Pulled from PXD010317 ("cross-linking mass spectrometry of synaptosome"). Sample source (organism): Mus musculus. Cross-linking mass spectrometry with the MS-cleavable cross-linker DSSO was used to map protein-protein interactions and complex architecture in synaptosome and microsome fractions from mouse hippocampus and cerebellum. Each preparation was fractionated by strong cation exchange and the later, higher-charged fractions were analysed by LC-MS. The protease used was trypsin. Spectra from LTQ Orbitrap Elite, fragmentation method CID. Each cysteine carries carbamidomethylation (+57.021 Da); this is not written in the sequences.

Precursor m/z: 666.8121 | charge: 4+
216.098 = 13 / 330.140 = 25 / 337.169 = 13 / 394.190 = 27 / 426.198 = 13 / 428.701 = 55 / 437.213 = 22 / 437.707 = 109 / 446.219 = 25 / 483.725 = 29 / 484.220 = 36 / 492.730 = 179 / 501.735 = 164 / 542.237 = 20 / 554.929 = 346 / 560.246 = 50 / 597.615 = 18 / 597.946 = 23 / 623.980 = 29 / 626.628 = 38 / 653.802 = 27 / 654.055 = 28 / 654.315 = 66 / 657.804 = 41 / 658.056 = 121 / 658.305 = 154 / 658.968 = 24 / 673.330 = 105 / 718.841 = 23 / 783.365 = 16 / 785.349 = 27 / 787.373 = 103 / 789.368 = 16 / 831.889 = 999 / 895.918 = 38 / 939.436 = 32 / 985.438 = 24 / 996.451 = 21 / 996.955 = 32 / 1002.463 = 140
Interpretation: HTYGTINSQPEEGEEESGLRGFAR
How sure: 0.90
Mods: none | Formula: C112H170N34O42 | Precursor mass error: -0.7 ppm | Matched intensity: 82% | Backbone bonds with an ion: 8 of 23 | Measured neutral mass: 2663.219 Da
Peaks accounted for:
mz,ion
831.889,y15++
554.929,y15+++
492.730,b9-H2O++
501.735,b9++
1002.463,b9
437.707,b8++
673.330,b6
787.373,b7
654.315,y12++
428.701,b8-H2O++
560.246,b5
626.628,y17+++
895.918,y16++
939.436,y17++
996.955,y18++ 13C
394.190,b7++
330.140,internal NSQ
985.438,b9-NH3
597.946,y16+++ 13C
718.841,y13++
996.451,y18++
542.237,b5-H2O
597.615,y16+++
783.365,y14++
337.169,b6++
216.098,internal SQ